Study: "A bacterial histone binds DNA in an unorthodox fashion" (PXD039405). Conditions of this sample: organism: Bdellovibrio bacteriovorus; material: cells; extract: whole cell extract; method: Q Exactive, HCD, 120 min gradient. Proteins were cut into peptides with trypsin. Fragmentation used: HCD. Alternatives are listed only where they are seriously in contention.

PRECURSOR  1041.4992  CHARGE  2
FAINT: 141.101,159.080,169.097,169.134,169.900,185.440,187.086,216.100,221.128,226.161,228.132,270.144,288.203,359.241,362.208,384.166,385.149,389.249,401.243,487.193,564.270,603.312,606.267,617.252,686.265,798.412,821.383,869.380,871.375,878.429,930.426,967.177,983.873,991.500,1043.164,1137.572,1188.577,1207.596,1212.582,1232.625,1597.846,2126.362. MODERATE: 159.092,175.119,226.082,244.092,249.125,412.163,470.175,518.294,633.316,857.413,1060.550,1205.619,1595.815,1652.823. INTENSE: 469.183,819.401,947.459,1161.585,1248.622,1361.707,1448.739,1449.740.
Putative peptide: ENWGFSLSTLQWDETLR
How sure: very strong, 99%
Modifications: none; Molecular formula: C94H136N24O30; Theoretical neutral mass: 2080.9854 Da; Explained intensity: 76%; Bonds covered: 15 of 16; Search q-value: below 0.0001; Source protein: Outer membrane protein beta-barrel domain-containing protein (Bd2526, Q6MK84); Taxon: Bdellovibrio bacteriovorus; Measured neutral mass: 2080.984 Da; Stretches of unproven order: E1-N2
Peak identities: 159.09 = Imm-W, 175.12 = y1, 216.10 = a2, 226.08 = b2-H2O, 244.09 = b2, 288.20 = y2, 389.25 = y3, 412.16 = b3-H2O, 469.18 = b4-H2O, 487.19 = b4, 518.29 = y4, 633.32 = y5, 798.41 = y13^2, 819.40 = y6, 930.43 = y7-NH3, 947.46 = y7, 1060.55 = y8, 1161.59 = y9, 1248.62 = y10, 1361.71 = y11, 1448.74 = y12, 1449.74 = y12 13C, 1595.82 = y13, 1652.82 = y14